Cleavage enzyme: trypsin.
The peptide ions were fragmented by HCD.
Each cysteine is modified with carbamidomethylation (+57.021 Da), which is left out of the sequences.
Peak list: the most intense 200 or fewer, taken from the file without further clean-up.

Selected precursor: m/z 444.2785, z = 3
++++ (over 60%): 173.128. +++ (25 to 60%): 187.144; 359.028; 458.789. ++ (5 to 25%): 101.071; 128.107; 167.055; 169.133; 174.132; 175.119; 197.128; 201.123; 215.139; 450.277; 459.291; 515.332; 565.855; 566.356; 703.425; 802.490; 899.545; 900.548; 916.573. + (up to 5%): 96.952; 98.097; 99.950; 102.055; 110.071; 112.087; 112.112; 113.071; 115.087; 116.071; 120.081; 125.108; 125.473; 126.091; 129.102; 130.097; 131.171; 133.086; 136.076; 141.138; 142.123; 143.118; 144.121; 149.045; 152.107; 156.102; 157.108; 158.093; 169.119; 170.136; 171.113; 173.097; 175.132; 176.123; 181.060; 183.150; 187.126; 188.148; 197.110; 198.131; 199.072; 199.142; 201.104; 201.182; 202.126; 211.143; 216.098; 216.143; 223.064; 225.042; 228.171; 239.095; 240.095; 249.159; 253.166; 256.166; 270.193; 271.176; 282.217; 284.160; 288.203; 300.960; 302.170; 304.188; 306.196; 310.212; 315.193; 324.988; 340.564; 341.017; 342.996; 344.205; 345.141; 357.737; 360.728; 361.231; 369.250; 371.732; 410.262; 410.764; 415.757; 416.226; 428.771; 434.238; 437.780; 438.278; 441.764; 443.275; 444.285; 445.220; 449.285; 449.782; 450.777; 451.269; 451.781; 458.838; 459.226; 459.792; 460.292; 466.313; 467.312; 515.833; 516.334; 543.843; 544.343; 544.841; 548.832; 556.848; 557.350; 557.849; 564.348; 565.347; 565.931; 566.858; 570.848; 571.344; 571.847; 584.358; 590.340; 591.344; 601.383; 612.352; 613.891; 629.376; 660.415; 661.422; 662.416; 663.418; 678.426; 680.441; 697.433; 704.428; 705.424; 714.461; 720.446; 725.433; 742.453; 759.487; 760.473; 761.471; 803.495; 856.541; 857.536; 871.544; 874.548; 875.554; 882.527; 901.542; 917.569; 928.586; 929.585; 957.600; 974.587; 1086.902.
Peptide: SLTLPVLRYLR
Match probability: 99%
Chemical formula: C62H107N17O15
Calculated mass: 1329.8133 Da
Precursor error: +0.3 ppm
Backbone bonds with an ion: 9 of 10
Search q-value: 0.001
Termini: one end was not made by the enzyme
Order not shown by the fragments: S1-L2
Annotation: a2 at 173.128, internal LT-CO at 187.144, y7++ at 458.789, y1 at 175.119, internal PV-CO at 169.133, y9++ at 565.855, y7++ 13C at 459.291, y9++ 13C at 566.356, y7-NH3 at 899.545, internal PV at 197.128, y7-NH3++ at 450.277, b2 at 201.123, y5-NH3 at 703.425, y8++ at 515.332, a2 13C at 174.132, y6-NH3 at 802.490, y7 at 916.573, internal LT at 215.139, y7-NH3 13C at 900.548, y8++ 13C at 515.833, y7-NH3++ 13C at 450.777, R-NH3 immonium at 112.087, y5-NH3 13C at 704.428, y7++ 13C2 at 459.792, b3-H2O at 284.160, y3 at 451.269, internal LT-CO 13C at 188.148, y6-NH3 13C at 803.495, y9++ 13C2 at 566.858, y4-NH3 at 590.340, y1-NH3 at 158.093, b3 at 302.170, internal LPV at 310.212, y7 13C at 917.569, y6++ at 410.262, internal PVLR at 466.313, internal PV-CO 13C at 170.136, internal LP-CO at 183.150, y8++ 13C2 at 516.334, y2 at 288.203, y5++ at 360.728, y3-NH3 at 434.238, Y immonium at 136.076, y1-H2O at 157.108, internal LP at 211.143, internal PVLRY at 629.376, y7++ 13C3 at 460.292, y4++ at 304.188, internal PV 13C at 198.131, y1 13C at 176.123, y5 at 720.446, y2-H2O at 270.193, y2-NH3 at 271.176, y5++ 13C at 361.231, b2 13C at 202.126, internal PVLR 13C at 467.312, y6++ 13C at 410.764, y9-H2O++ 13C at 557.350, internal LT 13C at 216.143, y9-H2O++ at 556.848, y4-NH3 13C at 591.344, y9-H2O++ 13C2 at 557.849